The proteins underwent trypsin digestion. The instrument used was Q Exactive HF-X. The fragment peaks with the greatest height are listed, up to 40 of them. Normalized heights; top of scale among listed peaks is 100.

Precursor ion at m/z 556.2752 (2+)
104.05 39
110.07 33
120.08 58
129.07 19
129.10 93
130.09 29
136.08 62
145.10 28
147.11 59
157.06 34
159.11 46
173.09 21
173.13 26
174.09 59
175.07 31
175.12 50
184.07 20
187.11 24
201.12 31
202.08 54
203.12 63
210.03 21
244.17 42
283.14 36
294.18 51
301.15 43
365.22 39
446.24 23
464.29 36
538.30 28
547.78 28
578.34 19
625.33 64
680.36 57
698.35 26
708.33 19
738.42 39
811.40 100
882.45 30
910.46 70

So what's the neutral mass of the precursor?
1110.536 Da, the result of (m/z minus 1.00728) times 2.

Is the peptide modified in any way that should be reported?
Modifications to report: none.

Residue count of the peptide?
Its length is 10 residues.

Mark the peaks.
147.11 [y1 +K] | 294.18 [y2 +F] | 365.22 [y3 +A] | 464.29 [y4 +V] | 680.36 [y6 +TD] | 811.40 [y7 +M] | 910.46 [y8 +V] | 202.08 [b2 +NS] | 301.15 [b3 +V] | 129.10 [y1-H2O] | 130.09 [y1-NH3] | 184.07 [b2-H2O] | 283.14 [b3-H2O] | 174.09 [a2] | 159.11 [internal SV-CO] | 187.11 [internal SV] | 104.05 [Imm-M] | 120.08 [Imm-F]

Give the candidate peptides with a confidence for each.
NSVMTDVAFK, probability 0.99

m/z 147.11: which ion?
Ion y1 is the peak at m/z 147.11: the last residue (K), charge 1+.